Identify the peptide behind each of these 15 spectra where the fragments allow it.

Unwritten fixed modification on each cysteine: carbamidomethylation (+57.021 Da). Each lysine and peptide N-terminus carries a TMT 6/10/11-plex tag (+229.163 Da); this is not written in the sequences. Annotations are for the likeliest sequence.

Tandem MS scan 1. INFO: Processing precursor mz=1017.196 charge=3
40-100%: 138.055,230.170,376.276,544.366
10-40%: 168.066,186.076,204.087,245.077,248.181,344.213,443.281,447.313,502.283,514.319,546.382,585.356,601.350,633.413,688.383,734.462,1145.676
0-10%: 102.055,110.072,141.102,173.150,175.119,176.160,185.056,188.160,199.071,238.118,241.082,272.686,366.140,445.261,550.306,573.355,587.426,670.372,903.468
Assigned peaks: none
Suggested sequence: unknown

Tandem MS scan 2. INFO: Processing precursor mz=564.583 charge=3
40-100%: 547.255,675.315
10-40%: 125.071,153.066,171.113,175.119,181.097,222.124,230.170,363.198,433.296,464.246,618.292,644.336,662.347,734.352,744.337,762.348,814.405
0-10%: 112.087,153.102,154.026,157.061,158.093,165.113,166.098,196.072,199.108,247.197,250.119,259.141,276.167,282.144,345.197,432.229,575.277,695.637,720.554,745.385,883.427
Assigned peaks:
175.119,y1
276.167,y2
363.198,y3
464.246,y4
662.347,y6
345.197,b1
432.229,b2
547.255,b3
618.292,b4
675.315,b5
762.348,b6
158.093,y1-NH3
259.141,y2-NH3
644.336,y6-H2O
745.385,y7-H3PO4
744.337,b6-H2O
734.352,a6
171.113,int(PT-CO)
181.097,int(PT-H2O)
199.108,int(PT)
112.087,imm. R-NH3
230.170,cleaved tag
Suggested sequence: DSDAGSST[Phospho]PTTSTR (confidence 95%)

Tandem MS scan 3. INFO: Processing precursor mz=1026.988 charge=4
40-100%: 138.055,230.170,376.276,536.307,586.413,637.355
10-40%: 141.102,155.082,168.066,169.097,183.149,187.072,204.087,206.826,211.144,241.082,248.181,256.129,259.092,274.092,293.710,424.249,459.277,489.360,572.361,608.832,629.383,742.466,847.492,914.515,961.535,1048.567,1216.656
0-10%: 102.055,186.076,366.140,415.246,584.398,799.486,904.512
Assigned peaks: none
Suggested sequence: not identified

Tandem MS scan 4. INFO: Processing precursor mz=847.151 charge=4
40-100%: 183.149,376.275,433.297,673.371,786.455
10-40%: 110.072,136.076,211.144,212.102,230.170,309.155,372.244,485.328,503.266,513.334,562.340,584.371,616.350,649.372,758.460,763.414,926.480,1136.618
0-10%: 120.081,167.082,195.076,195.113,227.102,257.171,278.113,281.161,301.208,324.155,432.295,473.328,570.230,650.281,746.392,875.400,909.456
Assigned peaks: none
Suggested sequence: none found

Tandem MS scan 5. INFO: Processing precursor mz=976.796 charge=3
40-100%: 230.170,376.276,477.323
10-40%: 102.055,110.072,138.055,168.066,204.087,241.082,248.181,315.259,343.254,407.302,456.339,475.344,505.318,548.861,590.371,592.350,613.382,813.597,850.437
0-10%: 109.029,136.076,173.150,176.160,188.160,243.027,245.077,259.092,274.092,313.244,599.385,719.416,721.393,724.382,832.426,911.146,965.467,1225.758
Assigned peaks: none
Suggested sequence: unidentified

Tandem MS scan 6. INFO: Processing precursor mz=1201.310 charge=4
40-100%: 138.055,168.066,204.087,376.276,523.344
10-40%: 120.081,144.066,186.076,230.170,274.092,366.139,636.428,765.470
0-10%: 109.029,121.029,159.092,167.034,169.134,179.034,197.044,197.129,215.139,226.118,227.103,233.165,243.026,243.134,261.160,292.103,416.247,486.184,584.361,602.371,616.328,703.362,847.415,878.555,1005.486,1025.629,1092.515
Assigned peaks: none
Suggested sequence: none found

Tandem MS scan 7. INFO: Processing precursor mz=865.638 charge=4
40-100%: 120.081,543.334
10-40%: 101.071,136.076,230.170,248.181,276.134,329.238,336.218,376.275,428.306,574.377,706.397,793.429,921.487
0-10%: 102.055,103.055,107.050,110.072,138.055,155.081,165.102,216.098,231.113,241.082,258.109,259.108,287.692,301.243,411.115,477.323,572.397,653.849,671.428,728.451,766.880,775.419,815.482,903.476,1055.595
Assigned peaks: none
Suggested sequence: unknown

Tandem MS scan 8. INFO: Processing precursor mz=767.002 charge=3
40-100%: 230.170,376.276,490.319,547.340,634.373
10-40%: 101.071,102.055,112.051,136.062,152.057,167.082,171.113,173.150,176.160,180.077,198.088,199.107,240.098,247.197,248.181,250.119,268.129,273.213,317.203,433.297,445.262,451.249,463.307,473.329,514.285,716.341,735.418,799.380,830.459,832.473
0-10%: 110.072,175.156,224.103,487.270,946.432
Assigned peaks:
376.276,y1
433.297,y2
490.319,y3
547.340,y4
634.373,y5
735.418,y6
832.473,y7
317.203,b1
445.262,b2
451.249,y8-H3PO4²⁺
514.285,b3-H3PO4
716.341,b5-H3PO4
946.432,b7-H3PO4
171.113,int(PT-CO)
199.107,int(PT)
101.071,imm. Q
102.055,imm. E
230.170,cleaved tag
Suggested sequence: SQS[Phospho]SDTEQQS[Phospho]PTSGGGK (confidence 50%); or SQSS[Phospho]DTEQQS[Phospho]PTSGGGK (confidence 40%); or SQSSDT[Phospho]EQQS[Phospho]PTSGGGK (confidence 5%)

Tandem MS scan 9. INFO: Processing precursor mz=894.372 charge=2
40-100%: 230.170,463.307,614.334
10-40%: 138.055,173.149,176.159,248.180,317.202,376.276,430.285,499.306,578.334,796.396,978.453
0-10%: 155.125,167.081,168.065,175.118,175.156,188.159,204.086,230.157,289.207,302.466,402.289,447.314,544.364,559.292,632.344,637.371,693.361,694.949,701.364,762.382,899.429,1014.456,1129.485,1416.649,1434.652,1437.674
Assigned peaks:
376.276,y1
463.307,y2
578.334,y3
693.361,y4
317.202,b1
430.285,b2
762.382,y5-H3PO4
978.453,y7-H3PO4
499.306,b3-H3PO4
614.334,b4-H3PO4
701.364,b5-H3PO4
289.207,a1
402.289,a2
230.170,cleaved tag
Suggested sequence: SLS[Phospho]DSES[Phospho]DDSK (confidence 80%); or SLSDS[Phospho]ES[Phospho]DDSK (confidence 15%)

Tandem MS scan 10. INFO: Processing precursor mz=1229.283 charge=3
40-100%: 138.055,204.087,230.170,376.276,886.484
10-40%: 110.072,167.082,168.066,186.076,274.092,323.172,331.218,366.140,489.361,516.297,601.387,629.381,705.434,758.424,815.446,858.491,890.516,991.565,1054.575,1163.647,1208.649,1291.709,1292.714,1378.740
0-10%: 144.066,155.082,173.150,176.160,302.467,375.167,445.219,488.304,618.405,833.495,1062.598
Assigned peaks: none
Suggested sequence: unidentified

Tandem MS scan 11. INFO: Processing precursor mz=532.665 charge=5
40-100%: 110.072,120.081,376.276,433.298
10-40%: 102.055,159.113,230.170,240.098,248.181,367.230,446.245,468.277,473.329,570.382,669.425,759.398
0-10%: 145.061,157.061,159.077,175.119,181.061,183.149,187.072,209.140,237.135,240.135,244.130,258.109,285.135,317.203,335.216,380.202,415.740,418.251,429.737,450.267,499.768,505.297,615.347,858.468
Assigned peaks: none
Suggested sequence: unidentified

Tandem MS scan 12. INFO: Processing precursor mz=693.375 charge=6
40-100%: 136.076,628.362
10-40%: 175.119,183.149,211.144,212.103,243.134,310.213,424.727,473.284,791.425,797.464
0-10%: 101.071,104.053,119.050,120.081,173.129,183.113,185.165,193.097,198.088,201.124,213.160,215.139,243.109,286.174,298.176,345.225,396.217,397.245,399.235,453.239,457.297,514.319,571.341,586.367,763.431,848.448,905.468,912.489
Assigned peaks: none
Suggested sequence: no confident match

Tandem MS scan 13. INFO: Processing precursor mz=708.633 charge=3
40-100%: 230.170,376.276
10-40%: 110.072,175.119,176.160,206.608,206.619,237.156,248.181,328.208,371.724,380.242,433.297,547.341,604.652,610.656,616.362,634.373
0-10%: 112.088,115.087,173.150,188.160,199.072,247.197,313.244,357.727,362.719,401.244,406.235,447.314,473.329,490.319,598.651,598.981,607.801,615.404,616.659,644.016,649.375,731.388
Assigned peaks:
376.276,y1
490.319,y2
547.341,y3
237.156,b2²⁺
616.362,y4-H3PO4
731.388,y5-H3PO4
328.208,b4-H3PO4²⁺
371.724,b5-H3PO4²⁺
112.088,imm. R-NH3
230.170,cleaved tag
Suggested sequence: SRLS[Phospho]SSS[Phospho]SNDS[Phospho]GNK (confidence 20%); or SRLS[Phospho]SSSS[Phospho]NDS[Phospho]GNK (confidence 20%); or SRLS[Phospho]SS[Phospho]SSNDS[Phospho]GNK (confidence 15%); or SRLS[Phospho]SSS[Phospho]S[Phospho]NDSGNK (confidence 5%); or another sequence or form (confidence 40%)

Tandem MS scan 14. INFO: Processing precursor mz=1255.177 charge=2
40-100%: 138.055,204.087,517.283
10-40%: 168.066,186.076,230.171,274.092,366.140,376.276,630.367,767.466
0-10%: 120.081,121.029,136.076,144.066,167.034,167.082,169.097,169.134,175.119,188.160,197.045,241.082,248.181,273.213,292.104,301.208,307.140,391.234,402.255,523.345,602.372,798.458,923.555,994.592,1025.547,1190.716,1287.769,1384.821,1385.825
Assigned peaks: none
Suggested sequence: unknown

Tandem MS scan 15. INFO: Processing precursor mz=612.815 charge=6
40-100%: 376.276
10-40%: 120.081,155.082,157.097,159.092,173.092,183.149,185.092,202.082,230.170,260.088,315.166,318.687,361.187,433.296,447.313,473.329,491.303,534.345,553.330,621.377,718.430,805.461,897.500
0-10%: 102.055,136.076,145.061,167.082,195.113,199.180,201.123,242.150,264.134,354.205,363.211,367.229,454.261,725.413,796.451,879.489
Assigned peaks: none
Suggested sequence: unassigned

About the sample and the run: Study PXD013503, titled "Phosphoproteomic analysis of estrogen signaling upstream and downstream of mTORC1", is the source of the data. organism=Homo sapiens. MS instrument: Q Exactive.